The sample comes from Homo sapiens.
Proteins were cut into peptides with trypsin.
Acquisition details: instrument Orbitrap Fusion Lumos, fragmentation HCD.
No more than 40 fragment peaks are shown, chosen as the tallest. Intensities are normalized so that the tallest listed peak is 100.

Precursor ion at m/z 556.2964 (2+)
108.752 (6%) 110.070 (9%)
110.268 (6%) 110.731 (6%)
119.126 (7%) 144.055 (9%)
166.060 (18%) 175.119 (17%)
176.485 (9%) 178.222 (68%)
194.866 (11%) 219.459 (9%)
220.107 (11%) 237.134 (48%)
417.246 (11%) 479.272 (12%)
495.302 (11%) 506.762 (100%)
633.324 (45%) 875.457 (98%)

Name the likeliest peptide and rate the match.
VHK(+114.04)TDLER
Confidence: almost certain

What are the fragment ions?
mz,ion
110.070,imm H
175.119,y1
237.134,b2
417.246,y3
479.272,b3
506.762,y7^2
633.324,y5
875.457,y6

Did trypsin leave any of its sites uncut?
Count: 0.